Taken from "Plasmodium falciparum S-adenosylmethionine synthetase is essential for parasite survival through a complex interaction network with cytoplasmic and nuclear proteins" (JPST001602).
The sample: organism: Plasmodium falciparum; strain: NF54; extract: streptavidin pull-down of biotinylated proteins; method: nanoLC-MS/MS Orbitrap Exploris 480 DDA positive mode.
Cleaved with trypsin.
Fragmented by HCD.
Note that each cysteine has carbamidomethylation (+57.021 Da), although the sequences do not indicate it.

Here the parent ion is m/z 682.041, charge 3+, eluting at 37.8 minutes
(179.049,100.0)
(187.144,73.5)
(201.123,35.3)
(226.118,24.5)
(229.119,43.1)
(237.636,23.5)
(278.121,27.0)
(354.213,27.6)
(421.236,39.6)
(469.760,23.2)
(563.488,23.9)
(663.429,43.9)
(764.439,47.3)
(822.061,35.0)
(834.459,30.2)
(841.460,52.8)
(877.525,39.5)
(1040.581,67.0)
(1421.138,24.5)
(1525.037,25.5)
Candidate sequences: {"LDTLAHLLYYPQKPLVC": "highly likely"}
Modifications: only the fixed ones | Formula: C96H150N22O25S | Share of listed intensity explained: 62% | Cleavages seen: 7 of 16 | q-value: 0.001 | Neutral mass: 2043.101 Da | Cleavage: one end was not made by the enzyme
Matched peaks:
m/z 179.049: y1
m/z 278.121: y2
m/z 841.460: y7
m/z 421.236: y7^2
m/z 229.119: b2
m/z 764.439: b7
m/z 877.525: b8
m/z 1040.581: b9
m/z 201.123: a2
m/z 226.118: int. PQ
m/z 354.213: int. PQK